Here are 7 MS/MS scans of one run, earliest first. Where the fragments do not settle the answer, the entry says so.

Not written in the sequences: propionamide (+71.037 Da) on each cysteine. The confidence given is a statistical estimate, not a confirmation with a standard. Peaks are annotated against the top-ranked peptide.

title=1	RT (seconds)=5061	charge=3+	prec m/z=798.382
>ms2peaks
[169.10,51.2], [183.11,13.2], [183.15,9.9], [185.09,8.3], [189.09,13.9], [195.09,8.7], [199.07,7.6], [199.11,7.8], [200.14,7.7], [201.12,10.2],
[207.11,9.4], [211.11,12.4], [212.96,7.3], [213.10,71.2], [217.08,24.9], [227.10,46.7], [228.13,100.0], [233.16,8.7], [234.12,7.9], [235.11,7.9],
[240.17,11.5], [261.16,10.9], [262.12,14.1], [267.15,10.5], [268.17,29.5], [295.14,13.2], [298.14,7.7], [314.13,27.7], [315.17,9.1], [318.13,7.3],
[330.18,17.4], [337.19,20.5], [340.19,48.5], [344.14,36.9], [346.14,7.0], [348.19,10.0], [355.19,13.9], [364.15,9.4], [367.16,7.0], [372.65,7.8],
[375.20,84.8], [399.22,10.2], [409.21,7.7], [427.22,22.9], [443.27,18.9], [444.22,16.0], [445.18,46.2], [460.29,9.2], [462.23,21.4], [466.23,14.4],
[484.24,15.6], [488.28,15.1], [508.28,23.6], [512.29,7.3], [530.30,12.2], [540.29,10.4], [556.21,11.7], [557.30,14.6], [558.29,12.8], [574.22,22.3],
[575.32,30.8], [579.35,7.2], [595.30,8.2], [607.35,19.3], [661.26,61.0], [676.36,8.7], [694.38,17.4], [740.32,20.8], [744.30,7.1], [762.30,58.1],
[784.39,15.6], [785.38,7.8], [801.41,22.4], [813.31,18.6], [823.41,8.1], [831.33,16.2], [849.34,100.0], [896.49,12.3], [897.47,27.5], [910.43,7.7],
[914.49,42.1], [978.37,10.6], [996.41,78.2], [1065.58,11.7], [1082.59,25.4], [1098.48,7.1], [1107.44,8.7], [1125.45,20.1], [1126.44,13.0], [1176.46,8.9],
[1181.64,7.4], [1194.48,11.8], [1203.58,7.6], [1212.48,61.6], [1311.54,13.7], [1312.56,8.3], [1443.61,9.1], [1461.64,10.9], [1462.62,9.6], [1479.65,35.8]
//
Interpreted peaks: 849.34 y8+, 228.13 b2+, 375.20 b3+, 996.41 y9+, 213.10 y2+, 1212.48 y11+, 661.26 y6+, 762.30 y7+, 169.10 int PA, 340.19 int PEL, 227.10 int PE, 445.18 y4+, 914.49 b8+, 344.14 y3+, 1479.65 y14+, 575.32 b5+, 268.17 int PAV, 314.13 int SPE, 897.47 b8-NH3+, 1082.59 b10+, 217.08 int SE, 508.28 int PELPA, 801.41 b7+, 574.22 y5+, 462.23 int NFLS, 740.32 y14++, 1125.45 y10+, 607.35 int PELPAV, 330.18 int FLS-H2O, 831.33 y8-H2O+, 784.39 b7-NH3+, 484.24 int PAVSE, 488.28 b4+, 557.30 b5-H2O+, 262.12 int NF, 355.19 int PAVS, 189.09 int ST, 1311.54 y12+, 183.11 int LS-H2O, 558.29 b5-NH3+, 211.11 b2-NH3+, 896.49 b8-H2O+, 1194.48 y11-H2O+, 556.21 y5-H2O+, 261.16 int FL, 1461.64 y14-H2O+, 201.12 int LS, 348.19 int FLS, 364.15 int SEF, 207.11 int FS-CO, 460.29 a4+, 195.09 y2-H2O+, 233.16 int FL-CO, 1107.44 y10-H2O+, 185.09 int SP, 235.11 int FS, 234.12 int NF-CO, 372.65 y7-H2O++, 199.11 int PE-CO, 200.14 a2+, 199.07 int SE-H2O, 1181.64 b11+, 744.30 y7-H2O+, 346.14 int SEF-H2O
Possible peptides:
- LNFLSPELPAVSEFSTSETMGH (99%)
Chemical formula: C106H161N25O36S | Monoisotopic mass: 2392.1257 Da | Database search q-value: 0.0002 | Protein: Trifunctional enzyme subunit beta, mitochondrial (HADHB, O46629) | Order taken from the database: L1-N2, P6-E7, P9-A10, G21-H22

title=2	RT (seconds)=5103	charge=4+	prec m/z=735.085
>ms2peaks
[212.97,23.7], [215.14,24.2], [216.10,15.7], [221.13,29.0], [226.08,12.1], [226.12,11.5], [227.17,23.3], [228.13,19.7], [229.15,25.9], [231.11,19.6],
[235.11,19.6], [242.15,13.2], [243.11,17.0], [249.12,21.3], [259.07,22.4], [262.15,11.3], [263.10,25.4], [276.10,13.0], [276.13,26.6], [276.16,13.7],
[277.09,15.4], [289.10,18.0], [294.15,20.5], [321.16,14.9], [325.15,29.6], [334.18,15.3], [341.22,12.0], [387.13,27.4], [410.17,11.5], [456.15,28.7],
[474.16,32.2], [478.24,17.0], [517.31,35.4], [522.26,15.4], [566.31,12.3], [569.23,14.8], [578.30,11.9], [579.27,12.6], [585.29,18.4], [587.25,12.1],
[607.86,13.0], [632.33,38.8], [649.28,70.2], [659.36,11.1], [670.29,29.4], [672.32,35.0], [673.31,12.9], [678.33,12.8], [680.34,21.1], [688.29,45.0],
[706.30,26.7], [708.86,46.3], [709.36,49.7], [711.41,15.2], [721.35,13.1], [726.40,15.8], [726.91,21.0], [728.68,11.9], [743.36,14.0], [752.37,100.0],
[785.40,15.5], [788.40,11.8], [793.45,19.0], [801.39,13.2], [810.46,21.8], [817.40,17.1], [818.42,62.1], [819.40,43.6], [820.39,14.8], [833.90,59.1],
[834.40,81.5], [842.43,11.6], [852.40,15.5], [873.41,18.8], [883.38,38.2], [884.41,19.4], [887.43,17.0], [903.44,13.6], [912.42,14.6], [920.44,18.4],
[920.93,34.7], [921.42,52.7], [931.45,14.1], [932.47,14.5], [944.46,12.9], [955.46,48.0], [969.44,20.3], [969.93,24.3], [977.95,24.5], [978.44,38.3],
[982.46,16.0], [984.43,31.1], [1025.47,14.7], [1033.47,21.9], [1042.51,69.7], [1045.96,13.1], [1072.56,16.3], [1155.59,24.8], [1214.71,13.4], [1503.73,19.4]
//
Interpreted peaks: 752.37 y13++, 834.40 y14++ M+1, 1042.51 y8+, 818.42 y6+, 833.90 y14++, 921.42 y15++ M+1, 709.36 y12++ M+1, 955.46 y7+, 708.86 y12++, 688.29 b6-H2O+, 632.33 y5+, 517.31 y4+, 920.93 y15++, 474.16 b4-H2O+, 387.13 b3-H2O+, 706.30 b6+, 1155.59 y9+, 977.95 y16++, 259.07 b2-H2O+, 1033.47 y17-NH3++, 680.34 y11++, 969.44 y16-NH3++, 1503.73 y13+, 478.24 y7++, 277.09 b2+, 1025.47 y8-NH3+, 912.42 y15-NH3++, 743.36 y13-H2O++, 276.16 y2+, 801.39 y6-NH3+, 587.25 b5-H2O+, 578.30 y9++
Possible peptides:
- EM(ox)QSLTFQNCYSGGFLSHWDQLTR picked at isotope +2 (90%)
- EM(ox)QSLTFQN(deam)CYSGGFLSHWDQLTR picked at isotope +1 (10%)
Chemical formula: C128H187N35O41S2 | Monoisotopic mass: 2934.3065 Da | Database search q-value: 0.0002 | Order taken from the database: E1-M2, Q3-T6, F7-Q8, G14-F15, Q21-L22, T23-R24

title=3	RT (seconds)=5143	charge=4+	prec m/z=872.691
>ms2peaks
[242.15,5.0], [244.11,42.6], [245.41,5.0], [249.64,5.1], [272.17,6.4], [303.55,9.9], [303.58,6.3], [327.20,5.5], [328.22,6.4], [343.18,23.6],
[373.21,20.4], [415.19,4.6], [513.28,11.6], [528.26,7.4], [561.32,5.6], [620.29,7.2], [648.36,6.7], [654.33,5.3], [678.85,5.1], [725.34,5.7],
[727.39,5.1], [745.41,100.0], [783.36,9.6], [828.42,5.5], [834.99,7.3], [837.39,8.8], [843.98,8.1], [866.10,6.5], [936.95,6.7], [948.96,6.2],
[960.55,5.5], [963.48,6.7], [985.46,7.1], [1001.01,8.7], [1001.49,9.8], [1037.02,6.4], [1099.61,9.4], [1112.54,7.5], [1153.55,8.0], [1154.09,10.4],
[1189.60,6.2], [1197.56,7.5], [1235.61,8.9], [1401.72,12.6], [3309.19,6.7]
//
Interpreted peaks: 745.41 y7+, 244.11 b2+, 343.18 b3+, 373.21 y7++, 1401.72 y13+, 513.28 b5+, 1001.01 y18++, 528.26 int PSTEL, 648.36 y6+, 561.32 y5+
Possible peptides:
- GWVLGINNYYSFASQQQKPEDTTIPSTELAK picked at isotope +2 (25%)
- GWVLGLNNYYSFASQQQKPEDTTIPSTELAK picked at isotope +2 (25%)
- GWVLGINNYYSFASQ(deam)QQKPEDTTIPSTELAK picked at isotope +1 (15%)
- GWVLGINNYYSFASQQ(deam)QKPEDTTIPSTELAK picked at isotope +1 (10%)

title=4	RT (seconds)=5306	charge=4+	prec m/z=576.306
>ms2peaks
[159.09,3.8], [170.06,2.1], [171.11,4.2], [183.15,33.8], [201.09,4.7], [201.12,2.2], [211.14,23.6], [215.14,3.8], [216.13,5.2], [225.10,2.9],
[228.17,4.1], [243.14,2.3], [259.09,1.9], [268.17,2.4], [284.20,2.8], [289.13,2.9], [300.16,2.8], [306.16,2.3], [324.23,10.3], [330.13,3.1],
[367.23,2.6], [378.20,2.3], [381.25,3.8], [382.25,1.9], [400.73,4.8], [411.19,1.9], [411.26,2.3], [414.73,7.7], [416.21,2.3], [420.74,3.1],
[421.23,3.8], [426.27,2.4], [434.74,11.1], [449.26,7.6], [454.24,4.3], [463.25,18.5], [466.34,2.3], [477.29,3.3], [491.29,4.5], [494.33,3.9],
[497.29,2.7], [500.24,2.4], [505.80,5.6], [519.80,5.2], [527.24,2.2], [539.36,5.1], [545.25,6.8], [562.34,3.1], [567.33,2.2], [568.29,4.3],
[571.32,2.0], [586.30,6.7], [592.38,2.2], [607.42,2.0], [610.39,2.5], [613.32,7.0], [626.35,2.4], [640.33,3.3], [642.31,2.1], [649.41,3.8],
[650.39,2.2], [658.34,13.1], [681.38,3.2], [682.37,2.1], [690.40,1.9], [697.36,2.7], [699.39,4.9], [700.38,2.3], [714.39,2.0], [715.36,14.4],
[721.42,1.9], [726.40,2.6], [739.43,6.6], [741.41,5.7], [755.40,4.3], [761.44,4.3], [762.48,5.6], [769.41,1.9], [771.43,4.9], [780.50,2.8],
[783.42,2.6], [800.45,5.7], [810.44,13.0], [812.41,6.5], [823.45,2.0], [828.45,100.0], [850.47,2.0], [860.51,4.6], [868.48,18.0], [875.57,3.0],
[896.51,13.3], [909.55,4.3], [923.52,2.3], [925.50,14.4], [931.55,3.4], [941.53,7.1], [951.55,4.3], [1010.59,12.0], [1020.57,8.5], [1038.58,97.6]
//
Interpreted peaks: 586.30 b5+, 699.39 b6+, 860.51 y8+, 761.44 y7+, 568.29 b5-H2O+, 421.23 y3+, 931.55 y9+, 681.38 b6-H2O+, 225.10 b2+, 714.39 y15++, 690.40 y6+
Possible peptides:
- HSITFLCGDGGPLAVAAVVHHK picked at isotope +2 (90%)
Chemical formula: C103H162N30O28S | Monoisotopic mass: 2299.1896 Da | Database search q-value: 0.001 | Protein: Glutathione S-transferase LANCL1 (LANCL1, F1MVX2) | Order taken from the database: H1-S2, I3-F5, G8-L13, A17-V19, H20-K22

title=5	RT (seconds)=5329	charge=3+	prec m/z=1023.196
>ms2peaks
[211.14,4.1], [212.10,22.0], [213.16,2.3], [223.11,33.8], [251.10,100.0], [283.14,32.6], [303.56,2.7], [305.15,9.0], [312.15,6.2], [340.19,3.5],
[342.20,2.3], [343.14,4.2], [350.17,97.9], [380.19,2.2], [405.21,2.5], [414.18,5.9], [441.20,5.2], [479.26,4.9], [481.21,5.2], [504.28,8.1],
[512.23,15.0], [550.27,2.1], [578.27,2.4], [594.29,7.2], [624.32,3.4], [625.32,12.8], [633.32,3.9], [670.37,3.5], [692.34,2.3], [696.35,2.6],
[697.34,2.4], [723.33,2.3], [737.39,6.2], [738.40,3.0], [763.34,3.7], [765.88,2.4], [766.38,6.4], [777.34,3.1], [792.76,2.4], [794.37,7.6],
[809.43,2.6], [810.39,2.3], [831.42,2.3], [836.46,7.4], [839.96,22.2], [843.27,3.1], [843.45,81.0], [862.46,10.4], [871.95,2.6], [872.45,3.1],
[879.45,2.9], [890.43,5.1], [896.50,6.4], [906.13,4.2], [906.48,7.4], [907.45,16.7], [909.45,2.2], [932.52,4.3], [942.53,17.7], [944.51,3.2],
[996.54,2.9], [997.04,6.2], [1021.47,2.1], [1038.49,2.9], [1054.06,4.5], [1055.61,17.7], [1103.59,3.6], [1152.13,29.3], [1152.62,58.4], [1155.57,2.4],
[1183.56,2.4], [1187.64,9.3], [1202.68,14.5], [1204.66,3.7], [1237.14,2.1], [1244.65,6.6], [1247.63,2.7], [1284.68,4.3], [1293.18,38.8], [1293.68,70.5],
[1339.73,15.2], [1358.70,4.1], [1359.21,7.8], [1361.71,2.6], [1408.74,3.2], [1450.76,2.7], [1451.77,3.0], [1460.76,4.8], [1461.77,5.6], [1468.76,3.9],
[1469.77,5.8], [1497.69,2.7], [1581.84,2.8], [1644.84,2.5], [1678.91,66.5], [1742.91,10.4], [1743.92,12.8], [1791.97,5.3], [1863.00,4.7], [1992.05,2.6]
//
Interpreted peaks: 251.10 b2+, 350.17 b3+, 843.45 y7+, 1293.68 y23++ M+1, 1678.91 y14+, 1293.18 y23++, 223.11 a2+, 283.14 int PNA, 1152.13 y20++, 839.96 y14++, 212.10 int PN, 1055.61 y9+, 942.53 y8+, 1339.73 y11+, 512.23 int PVDEA, 1202.68 y10+, 625.32 int PVDEAI, 1187.64 y21++, 504.28 y4+, 594.29 int PNAPVD, 1244.65 y22++, 896.50 y15++, 312.15 int PVD, 997.04 y17++ M+1, 414.18 int EHF, 1469.77 y12+ M+1, 1791.97 y15+, 481.21 b4+, 441.20 int PVDE, 479.26 int PNAPV, 1054.06 y18++, 1284.68 y23-NH3++, 343.14 int MPN, 906.13 y24+++, 211.14 int IP, 1358.70 y24++, 1468.76 y12+, 633.32 y5+, 763.34 b7+, 1103.59 y19++, 340.19 int PLE, 670.37 y11++, 624.32 int PLEHF, 1451.77 y12-H2O+ M+1, 996.54 y17++, 1581.84 y13+, 1450.76 y12-H2O+, 1992.05 y17+, 578.27 b5+, 213.16 int LV, 380.19 int LEH, 550.27 a5+
Possible peptides:
- SYVMPNAPVDEAIPLEHFLVPIESIER picked at isotope +2 (99%)
Chemical formula: C140H217N33O42S | Monoisotopic mass: 3064.5580 Da | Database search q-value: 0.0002 | Protein: Endonuclease G, mitochondrial (ENDOG, P38447) | Order taken from the database: S1-Y2, E11-A12, P21-I22, S24-R27

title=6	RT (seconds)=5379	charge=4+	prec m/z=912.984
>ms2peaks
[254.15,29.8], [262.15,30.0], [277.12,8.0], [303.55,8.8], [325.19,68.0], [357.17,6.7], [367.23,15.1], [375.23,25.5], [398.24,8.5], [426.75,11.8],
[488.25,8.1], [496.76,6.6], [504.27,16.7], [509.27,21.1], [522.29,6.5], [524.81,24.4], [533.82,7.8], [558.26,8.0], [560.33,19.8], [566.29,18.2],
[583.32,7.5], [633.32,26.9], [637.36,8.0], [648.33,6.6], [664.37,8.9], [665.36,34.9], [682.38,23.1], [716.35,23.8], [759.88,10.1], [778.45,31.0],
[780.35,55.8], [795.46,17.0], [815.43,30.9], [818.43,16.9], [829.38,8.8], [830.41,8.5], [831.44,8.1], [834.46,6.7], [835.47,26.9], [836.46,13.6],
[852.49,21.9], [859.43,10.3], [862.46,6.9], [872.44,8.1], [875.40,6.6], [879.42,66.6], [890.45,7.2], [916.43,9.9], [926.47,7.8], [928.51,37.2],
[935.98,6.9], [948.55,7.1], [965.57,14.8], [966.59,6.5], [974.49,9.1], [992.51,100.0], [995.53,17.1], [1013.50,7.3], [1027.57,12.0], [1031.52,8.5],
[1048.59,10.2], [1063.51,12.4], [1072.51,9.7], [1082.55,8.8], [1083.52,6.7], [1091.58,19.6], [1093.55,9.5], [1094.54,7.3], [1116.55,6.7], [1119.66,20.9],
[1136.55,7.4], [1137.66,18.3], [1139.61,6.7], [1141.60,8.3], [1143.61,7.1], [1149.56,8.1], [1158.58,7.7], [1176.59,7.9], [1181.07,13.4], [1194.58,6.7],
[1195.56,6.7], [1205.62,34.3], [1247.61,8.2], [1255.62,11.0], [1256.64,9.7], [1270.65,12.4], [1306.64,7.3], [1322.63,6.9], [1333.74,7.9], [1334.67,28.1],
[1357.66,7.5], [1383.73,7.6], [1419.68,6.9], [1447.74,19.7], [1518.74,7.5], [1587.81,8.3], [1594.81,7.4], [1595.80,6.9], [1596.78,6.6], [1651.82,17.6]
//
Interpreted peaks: 992.51 y8+, 325.19 int PVQ, 879.42 y7+, 780.35 y6+, 928.51 y8-CH4SO+, 665.36 b7-NH3+, 1205.62 y10+, 778.45 b8-NH3+, 262.15 y2+, 1334.67 y11+, 633.32 y5+, 835.47 b9-NH3+, 375.23 y3+, 716.35 y6-CH4SO+, 682.38 b7+, 852.49 b9+, 509.27 b5-NH3+, 1119.66 b12-H2O+, 1447.74 y12+, 1091.58 y9+, 1137.66 b12+, 566.29 b6-NH3+, 1651.82 y14+, 795.46 b8+, 504.27 y4+, 965.57 b10+, 1027.57 y9-CH4SO+, 1255.62 y23++, 1093.55 y20++, 974.49 y8-H2O+, 664.37 b7-H2O+, 398.24 int LGNL, 488.25 y8-NH3++, 583.32 b6+, 1594.81 y13+, 948.55 b10-NH3+, 357.17 int LEN, 496.76 y8++
Possible peptides:
- QLGNLGVLGITAPVQYGGSGLGFLENVLVM(ox)EEISR picked at isotope +2 (95%)
Chemical formula: C162H264N42O51S | Monoisotopic mass: 3645.9076 Da | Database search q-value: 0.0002 | Protein: Isovaleryl-CoA dehydrogenase, mitochondrial (IVD, Q3SZI8) | Order taken from the database: Q1-G6, T11-A12, P13-Q15, Y16-L21, S34-R35

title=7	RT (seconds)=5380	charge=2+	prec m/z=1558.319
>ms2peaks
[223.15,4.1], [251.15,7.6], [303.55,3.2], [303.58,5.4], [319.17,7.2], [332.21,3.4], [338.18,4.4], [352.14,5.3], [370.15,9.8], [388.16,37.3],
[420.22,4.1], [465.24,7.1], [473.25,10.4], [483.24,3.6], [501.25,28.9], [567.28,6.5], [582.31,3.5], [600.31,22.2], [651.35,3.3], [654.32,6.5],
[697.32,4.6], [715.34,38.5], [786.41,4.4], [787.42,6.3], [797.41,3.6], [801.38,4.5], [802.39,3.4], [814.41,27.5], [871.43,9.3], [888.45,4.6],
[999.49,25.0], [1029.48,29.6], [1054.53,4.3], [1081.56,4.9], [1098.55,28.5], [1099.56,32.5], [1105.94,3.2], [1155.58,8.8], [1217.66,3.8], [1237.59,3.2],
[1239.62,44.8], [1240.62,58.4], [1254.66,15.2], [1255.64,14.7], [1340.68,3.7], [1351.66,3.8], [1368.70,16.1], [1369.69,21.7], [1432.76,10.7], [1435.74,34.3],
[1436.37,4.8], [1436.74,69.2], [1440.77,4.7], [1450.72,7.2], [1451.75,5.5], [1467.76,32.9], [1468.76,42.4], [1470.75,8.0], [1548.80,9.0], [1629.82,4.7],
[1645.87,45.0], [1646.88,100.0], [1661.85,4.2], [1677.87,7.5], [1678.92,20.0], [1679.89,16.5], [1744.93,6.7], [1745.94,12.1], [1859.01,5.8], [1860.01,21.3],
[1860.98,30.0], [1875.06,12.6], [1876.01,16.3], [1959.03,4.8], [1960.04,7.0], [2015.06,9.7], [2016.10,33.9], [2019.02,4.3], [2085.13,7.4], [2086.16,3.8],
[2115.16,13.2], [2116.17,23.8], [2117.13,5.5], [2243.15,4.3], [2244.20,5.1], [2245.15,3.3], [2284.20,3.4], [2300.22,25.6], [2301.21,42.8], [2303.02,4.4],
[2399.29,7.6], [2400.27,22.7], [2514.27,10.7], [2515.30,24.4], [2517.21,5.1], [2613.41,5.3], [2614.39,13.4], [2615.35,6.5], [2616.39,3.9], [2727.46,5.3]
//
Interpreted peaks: 1646.88 y15+ M+1, 1436.74 y13+ M+1, 1240.62 y11+ M+1, 1645.87 y15+, 1239.62 y11+, 2301.21 y22+ M+1, 1468.76 b14+, 715.34 b6+, 388.16 b3+, 1435.74 y13+, 2016.10 y19+, 1099.56 b10+ M+1, 1029.48 y9+, 501.25 b4+, 1098.55 b10+, 814.41 b7+, 2300.22 y22+, 999.49 b9+, 2116.17 y20+ M+1, 600.31 b5+, 1369.69 b13+, 1860.01 y17+, 1254.66 b12+, 2115.16 y20+, 1745.94 y16+ M+1, 2514.27 y24+, 473.25 a4+, 370.15 b3-H2O+, 871.43 b8+, 1548.80 y14+, 1155.58 b11+, 2399.29 y23+, 251.15 int HL, 2085.13 b20+, 1450.72 b14-H2O+, 319.17 y3+, 465.24 int HLVD, 1960.04 y18+ M+1, 1744.93 y16+, 567.28 y5+, 654.32 y6+, 787.42 a7+ M+1, 2613.41 y25+, 1959.03 y18+, 697.32 b6-H2O+, 801.38 y7+, 338.18 int SHL, 786.41 a7+, 2243.15 y21+, 1661.85 b16-NH3+, 420.22 y4+, 223.15 int HL-CO, 1351.66 b13-H2O+, 483.24 b4-H2O+, 582.31 b5-H2O+
Possible peptides:
- YSHLVDVGQVGVN(deam)VPIPVPLPMFSFTGSR picked at isotope +2 (90%)
Chemical formula: C144H221N35O40S | Monoisotopic mass: 3112.6056 Da | Protein: Methylmalonate-semialdehyde/malonate-semialdehyde dehydrogenase [acylating], mitochondrial (ALDH6A1, Q07536) | Order taken from the database: Y1-H3, P17-V18, P19-L20, P21-M22, G27-R29

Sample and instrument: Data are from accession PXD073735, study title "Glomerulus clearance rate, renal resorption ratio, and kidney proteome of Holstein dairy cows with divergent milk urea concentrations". Taxon: Bos taurus. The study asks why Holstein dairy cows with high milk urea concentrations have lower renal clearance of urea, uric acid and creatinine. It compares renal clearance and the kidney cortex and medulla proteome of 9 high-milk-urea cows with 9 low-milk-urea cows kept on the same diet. Experimental condition: strain: German Holstein; material: kidney cortex and medulla; medium: total mixed ration, 15% crude protein. Cleaved with trypsin. The instrument was Q Exactive HF.